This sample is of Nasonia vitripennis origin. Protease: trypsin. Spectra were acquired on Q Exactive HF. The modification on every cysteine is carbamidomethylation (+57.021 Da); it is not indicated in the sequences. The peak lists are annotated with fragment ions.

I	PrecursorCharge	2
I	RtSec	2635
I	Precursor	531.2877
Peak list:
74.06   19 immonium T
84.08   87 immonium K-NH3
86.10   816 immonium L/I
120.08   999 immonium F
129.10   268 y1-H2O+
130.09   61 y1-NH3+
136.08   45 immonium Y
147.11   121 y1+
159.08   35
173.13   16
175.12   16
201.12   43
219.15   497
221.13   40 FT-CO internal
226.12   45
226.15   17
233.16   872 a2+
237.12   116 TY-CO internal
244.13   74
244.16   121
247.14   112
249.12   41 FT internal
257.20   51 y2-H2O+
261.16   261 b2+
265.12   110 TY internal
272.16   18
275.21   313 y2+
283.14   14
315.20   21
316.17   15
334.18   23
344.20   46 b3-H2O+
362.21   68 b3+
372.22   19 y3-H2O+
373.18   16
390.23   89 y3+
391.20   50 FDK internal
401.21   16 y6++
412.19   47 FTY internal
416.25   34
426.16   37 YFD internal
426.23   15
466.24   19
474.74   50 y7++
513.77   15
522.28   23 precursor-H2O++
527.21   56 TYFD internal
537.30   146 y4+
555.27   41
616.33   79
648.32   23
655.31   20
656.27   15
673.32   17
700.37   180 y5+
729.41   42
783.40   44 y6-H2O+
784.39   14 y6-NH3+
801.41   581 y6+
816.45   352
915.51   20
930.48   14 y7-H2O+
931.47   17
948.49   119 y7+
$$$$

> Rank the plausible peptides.
1. LFTYFDKK 99%

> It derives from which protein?
Uncharacterized protein (100118531, A0A7M6UVR8), residues 471 to 478 (not unique: other genes encoding it, 1).

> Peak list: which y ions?
y1, y2, y3, y4, y5, y6 and y7.

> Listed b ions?
b2 and b3.